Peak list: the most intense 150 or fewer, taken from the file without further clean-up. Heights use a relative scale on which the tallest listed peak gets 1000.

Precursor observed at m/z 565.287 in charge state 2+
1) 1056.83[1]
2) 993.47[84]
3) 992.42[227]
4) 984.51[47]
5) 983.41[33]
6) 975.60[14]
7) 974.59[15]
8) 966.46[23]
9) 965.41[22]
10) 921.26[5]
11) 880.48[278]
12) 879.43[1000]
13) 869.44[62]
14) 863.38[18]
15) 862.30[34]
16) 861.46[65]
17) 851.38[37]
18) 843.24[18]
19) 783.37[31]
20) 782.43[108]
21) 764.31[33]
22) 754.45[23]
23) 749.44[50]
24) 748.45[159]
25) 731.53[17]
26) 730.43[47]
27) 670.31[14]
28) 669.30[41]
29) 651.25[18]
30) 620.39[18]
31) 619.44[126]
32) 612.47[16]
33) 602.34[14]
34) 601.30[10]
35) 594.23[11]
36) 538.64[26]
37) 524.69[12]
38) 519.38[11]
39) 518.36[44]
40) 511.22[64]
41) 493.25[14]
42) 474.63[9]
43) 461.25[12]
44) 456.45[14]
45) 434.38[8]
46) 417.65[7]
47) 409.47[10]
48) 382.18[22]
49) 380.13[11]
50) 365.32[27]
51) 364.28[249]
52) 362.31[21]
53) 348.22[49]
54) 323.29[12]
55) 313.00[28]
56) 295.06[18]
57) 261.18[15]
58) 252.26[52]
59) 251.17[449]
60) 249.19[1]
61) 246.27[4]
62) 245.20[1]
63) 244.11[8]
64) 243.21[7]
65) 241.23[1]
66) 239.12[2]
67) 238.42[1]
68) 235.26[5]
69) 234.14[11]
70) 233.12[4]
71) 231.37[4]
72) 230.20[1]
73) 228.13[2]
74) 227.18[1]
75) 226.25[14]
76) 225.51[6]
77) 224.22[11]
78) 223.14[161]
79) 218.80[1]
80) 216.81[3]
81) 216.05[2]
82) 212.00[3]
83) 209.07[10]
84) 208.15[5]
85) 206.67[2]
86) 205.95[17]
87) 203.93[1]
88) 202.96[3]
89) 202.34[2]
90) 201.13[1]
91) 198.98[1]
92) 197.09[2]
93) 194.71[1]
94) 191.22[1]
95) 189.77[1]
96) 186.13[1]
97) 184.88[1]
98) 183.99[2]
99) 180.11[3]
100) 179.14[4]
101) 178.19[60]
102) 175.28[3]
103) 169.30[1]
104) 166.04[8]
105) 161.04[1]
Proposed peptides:
1) HLMETGLSNK (prob. 0.99)
Calculated monoisotopic mass: 1128.5597 Da
Protein match: ICEBs1 integrase (int, P96629)
Location: 117-126
Neutral mass: 1128.559 Da
Order taken from the database: none
Ions assigned: y8+ = 879.43 | b2+ = 251.17 | y8+ isotope = 880.48 | b3-H2O+ = 364.28 | y9+ = 992.42 | a2+ = 223.14 | y7+ = 748.45 | y6+ = 619.44 | b7+ = 782.43 | y9+ isotope = 993.47 | y8-H2O+ = 861.46 | b4+ = 511.22 | b8+ = 869.44 | y7+ isotope = 749.44 | y3+ = 348.22 | y7-H2O+ = 730.43 | y5+ = 518.36 | b6+ = 669.30 | b8-H2O+ = 851.38 | y8-H2O+ isotope = 862.30 | b7-H2O+ = 764.31 | b9+ = 983.41 | b7+ isotope = 783.37 | b3-H2O+ isotope = 365.32 | b9-NH3+ = 966.46 | a7+ = 754.45 | b3+ = 382.18 | b9-H2O+ = 965.41 | y6+ isotope = 620.39 | y7-H2O+ isotope = 731.53 | b6+ isotope = 670.31 | y5+ isotope = 519.38

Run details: The origin of the sample is Bacillus subtilis subsp. subtilis str. 168. The proteins had been digested by trypsin. The measurements were made on Q Exactive Plus. Expect fragment mass errors of up to 0.5 m/z.